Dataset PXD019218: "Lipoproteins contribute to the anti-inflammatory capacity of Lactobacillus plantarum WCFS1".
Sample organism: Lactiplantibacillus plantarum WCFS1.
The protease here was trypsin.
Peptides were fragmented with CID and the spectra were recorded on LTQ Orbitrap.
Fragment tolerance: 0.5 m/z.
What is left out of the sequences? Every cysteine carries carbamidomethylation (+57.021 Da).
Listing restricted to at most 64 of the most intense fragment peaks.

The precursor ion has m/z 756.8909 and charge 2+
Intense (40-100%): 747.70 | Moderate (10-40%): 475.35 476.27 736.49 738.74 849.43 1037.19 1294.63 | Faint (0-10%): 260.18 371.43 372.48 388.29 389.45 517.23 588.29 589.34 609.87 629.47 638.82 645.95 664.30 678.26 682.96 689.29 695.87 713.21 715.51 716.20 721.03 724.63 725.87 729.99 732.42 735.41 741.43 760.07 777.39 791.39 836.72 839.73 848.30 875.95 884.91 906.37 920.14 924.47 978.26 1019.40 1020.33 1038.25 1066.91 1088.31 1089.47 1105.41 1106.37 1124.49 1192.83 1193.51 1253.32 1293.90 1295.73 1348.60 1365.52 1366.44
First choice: AM[Oxidation]TSQEIFLSQ[Deamidated]IK (prob. 0.95)
Precursor mass error: +8.7 ppm
Intensity explained: 63%
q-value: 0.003
Taxon: Lactiplantibacillus plantarum
Precursor neutral mass: 1511.767 Da
Residues the ladder does not order: A1-M2, S4-Q5
Marked peaks: parent-H2O++ = 747.70 | y6 = 736.49 | y7 = 849.43 | b9 = 1037.19 | y11 = 1294.63 | y4 = 476.27 | y8 = 978.26 | b10-H2O or y9 = 1106.37 | y10 = 1193.51 | b9 M+1 = 1038.25 | y5 = 589.34 | b7 = 777.39 | b10 = 1124.49 | b5-H2O = 517.23 | b9-H2O = 1019.40 | b12 = 1366.44 | y2 = 260.18 | b6 = 664.30 | b8-H2O = 906.37 | y11 M+1 = 1295.73 | b11 = 1253.32 | y9-NH3 = 1089.47 | b12-H2O = 1348.60